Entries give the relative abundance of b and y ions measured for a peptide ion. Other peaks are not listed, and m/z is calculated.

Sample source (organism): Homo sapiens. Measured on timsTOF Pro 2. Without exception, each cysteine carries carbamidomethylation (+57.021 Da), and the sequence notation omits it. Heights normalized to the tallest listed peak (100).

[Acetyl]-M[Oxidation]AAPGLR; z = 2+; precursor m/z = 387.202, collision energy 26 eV
288.203|77[y2] 345.224|44[y3] 486.202|100[b5] 513.314|77[y5]
599.286|21[b6]

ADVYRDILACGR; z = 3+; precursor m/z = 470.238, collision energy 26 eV
286.140|27[b3] 392.171|23[y3] 463.208|33[y4] 480.756|20[y8++]
562.287|38[y9++] 576.292|43[y5] 605.304|36[b5] 611.822|100[y10++]
669.335|49[y11++] 689.376|8[y6] 720.331|27[b6] 833.415|8[b7]
946.499|40[b8] 1017.536|31[b9]

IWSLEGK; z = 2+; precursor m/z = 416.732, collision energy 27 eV
300.171|27[b2] 333.177|40[y3] 446.261|44[y4] 533.293|100[y5]
719.372|44[y6]

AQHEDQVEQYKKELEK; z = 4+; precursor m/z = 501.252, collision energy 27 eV
276.155|10[y2] 337.162|10[b3] 387.740|67[y6++] 389.239|47[y3]
466.204|38[b4] 469.271|21[y7++] 518.282|89[y4] 533.301|60[y8++]
581.231|39[b5] 597.822|39[y9++] 646.377|100[y5] 647.356|32[y10++]
709.290|81[b6] 711.385|86[y11++] 768.899|25[y12++] 774.472|59[y6]
833.420|43[y13++] 937.535|20[y7] 1194.636|9[y9]